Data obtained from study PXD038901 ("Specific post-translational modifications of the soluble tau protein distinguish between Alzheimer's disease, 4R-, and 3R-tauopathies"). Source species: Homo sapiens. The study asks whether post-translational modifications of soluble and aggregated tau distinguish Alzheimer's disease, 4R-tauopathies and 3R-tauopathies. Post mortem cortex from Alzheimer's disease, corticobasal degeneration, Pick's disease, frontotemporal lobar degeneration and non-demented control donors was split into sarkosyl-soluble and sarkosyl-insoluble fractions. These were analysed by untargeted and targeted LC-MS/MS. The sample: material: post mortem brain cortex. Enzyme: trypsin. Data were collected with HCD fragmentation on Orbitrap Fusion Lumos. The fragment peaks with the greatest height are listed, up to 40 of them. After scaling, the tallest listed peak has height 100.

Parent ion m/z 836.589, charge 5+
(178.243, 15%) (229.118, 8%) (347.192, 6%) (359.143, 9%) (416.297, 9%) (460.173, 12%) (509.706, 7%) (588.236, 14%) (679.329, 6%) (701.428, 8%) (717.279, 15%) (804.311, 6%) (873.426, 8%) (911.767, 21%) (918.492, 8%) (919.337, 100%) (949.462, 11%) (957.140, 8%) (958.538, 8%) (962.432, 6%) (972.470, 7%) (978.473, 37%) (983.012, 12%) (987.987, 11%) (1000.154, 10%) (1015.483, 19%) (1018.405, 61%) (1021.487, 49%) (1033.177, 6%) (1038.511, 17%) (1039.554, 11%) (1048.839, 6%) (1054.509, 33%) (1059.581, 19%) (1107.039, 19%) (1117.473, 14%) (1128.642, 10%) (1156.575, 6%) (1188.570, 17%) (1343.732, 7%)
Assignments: 416.297 [y3 +KLR]; 701.428 [y6 +LGD]; 679.329 [y11 2+]; 987.987 [y17 2+]; 1038.511 [y18 2+ +T]; 1107.039 [y19 2+ +H]; 1188.570 [y20 2+ +Y]; 873.426 [y22 3+ +EI]; 911.767 [y23 3+ +D]; 949.462 [y24 3+ +L]; 978.473 [y25 3+ +S]; 1021.487 [y26 3+ +E]; 1054.509 [y27 3+ +V]; 588.236 [b5]; 717.279 [b6 +E]; 359.143 [b6 2+]; 804.311 [b7 +S]; 919.337 [b8 +D]; 460.173 [b8 2+]; 1018.405 [b9 +V]; 509.706 [b9 2+]; 1117.473 [b10 +V]; 1156.575 [y20-CH4SO 2+]; 229.118 [int. VE]
Candidates, best first:
- RDDSNESDVVESLDEIYHTGTFAQIHEM[+15.9949]QDLGDKLR (0.90)
PTMs: oxidation on M28; Elemental formula: C175H272N50O67S; Share of listed intensity explained: 76%; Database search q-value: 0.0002; Protein: Lon protease homolog, mitochondrial (LONP1, P36776); Residues: 170-205; Protein's organism: Homo sapiens; Observed mass: 4177.909 Da